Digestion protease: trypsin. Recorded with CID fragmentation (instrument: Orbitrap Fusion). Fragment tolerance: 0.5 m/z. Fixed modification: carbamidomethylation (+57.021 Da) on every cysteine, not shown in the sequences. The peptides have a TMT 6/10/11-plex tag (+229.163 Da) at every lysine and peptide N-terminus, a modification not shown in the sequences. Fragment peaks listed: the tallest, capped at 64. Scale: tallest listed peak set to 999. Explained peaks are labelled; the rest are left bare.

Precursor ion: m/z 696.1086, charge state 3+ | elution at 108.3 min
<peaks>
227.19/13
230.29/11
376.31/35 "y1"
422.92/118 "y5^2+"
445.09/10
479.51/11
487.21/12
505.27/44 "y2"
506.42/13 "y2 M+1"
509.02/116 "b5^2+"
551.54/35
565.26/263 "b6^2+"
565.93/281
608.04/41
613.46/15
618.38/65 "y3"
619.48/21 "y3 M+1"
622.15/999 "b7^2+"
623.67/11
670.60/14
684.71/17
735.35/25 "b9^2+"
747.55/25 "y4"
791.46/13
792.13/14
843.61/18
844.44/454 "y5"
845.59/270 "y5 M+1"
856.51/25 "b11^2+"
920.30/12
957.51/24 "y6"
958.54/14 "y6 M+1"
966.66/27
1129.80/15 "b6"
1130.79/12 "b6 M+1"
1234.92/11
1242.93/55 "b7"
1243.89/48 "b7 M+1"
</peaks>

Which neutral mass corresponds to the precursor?
Result 2085.304 Da; calc: (m/z − 1.00728) × 3.

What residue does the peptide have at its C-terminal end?
K = lysine.

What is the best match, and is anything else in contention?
{"KISTQLIPELEK": "99%"}

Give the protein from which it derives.
40S ribosomal protein S7 (PAPYR_4824, A0ABQ8UJ93), residues 75 to 86.